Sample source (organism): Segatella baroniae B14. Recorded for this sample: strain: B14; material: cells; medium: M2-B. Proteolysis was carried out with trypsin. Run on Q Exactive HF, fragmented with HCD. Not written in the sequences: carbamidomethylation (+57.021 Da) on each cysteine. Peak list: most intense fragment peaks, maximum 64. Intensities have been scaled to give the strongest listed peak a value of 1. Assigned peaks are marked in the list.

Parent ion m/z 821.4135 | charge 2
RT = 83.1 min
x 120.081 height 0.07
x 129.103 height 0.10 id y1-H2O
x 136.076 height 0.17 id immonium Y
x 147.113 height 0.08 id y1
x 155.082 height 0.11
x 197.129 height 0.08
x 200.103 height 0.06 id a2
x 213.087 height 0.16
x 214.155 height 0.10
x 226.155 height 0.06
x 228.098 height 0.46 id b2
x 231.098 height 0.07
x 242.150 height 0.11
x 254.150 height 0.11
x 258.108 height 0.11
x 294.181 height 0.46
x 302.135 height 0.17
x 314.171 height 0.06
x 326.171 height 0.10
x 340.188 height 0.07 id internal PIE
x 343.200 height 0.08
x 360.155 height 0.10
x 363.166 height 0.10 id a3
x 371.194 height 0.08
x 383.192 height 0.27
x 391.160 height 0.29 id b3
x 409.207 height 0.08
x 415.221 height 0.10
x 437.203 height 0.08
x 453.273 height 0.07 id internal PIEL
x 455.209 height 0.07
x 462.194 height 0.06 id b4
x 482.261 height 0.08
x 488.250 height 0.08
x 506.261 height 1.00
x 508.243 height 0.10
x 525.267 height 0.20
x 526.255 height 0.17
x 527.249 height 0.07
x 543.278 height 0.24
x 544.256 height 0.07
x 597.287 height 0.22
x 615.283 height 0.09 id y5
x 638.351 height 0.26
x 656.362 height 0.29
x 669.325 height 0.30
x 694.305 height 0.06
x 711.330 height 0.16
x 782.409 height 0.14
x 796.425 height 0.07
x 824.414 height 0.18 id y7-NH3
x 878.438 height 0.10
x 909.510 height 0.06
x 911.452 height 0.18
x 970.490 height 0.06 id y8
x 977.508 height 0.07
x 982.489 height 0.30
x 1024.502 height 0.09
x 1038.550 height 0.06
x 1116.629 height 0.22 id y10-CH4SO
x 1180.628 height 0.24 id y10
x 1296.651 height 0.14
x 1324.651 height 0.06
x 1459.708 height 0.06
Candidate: [+27.9949]-AQYAPIELIASYM[+15.9949]K [0.40]
Observed mass: 1640.812 Da